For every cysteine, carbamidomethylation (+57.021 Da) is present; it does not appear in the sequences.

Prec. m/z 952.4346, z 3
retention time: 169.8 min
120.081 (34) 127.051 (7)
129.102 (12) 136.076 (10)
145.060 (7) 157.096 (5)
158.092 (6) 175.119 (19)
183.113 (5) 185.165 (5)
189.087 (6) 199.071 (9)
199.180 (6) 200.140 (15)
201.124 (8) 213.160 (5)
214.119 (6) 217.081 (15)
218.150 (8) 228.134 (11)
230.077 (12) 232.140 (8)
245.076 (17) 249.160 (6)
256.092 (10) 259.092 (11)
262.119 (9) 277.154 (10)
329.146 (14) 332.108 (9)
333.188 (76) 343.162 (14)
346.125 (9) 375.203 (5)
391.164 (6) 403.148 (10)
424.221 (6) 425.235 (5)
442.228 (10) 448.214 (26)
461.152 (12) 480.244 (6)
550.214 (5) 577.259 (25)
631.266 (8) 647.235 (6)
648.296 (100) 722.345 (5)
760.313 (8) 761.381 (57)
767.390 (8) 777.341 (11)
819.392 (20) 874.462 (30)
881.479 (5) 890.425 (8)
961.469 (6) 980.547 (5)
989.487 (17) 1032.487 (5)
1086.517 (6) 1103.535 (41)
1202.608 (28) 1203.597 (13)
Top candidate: GSEEFNLATMSEDEIVNDLIAEDTGR
Confidence in the match: confident
Other possibilities: none close
PTMs: none; Chemical formula: C118H187N31O49S; Calculated mass: 2854.2815 Da; Precursor mass error: +0.2 ppm; Matched intensity: 82%; Bonds covered: 15 of 25; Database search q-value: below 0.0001; From protein: Exported protein (PMI0805, B4ET74); Protein positions: 79-104; Taxon: Proteus mirabilis; Neutral mass: 2854.282 Da; Stretches of unproven order: G1-S2, N6-L7, A8-I15
Fragment assignments:
m/z 120.081: imm F
m/z 127.051: b2-H2O
m/z 145.060: b2
m/z 158.092: y1-NH3
m/z 175.119: y1
m/z 185.165: internal IV-CO
m/z 189.087: internal SE-CO
m/z 199.071: internal SE-H2O
m/z 200.140: internal NL-CO
m/z 213.160: internal IV
m/z 214.119: internal VN
m/z 217.081: internal SE
m/z 228.134: internal NL
m/z 230.077: internal ND
m/z 232.140: y2
m/z 245.076: internal ED
m/z 256.092: b3-H2O
m/z 259.092: internal EE
m/z 262.119: internal FN
m/z 329.146: internal VND
m/z 332.108: internal SED
m/z 333.188: y3
m/z 343.162: internal NDL
m/z 346.125: internal SEE
m/z 375.203: internal FNL
m/z 391.164: internal EFN
m/z 403.148: b4
m/z 442.228: internal IVND
m/z 448.214: y4
m/z 461.152: internal SEDE
m/z 550.214: b5
m/z 577.259: y5
m/z 631.266: y6-NH3
m/z 647.235: b6-NH3
m/z 648.296: y6
m/z 760.313: b7-NH3
m/z 761.381: y7
m/z 777.341: b7
m/z 874.462: y8
m/z 989.487: y9
m/z 1086.517: y10-NH3
m/z 1103.535: y10
m/z 1202.608: y11

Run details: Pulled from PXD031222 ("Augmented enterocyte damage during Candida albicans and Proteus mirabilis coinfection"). Organisms in this study: Candida albicans and Proteus mirabilis HI4320. The proteins underwent trypsin digestion. Run on Q Exactive HF.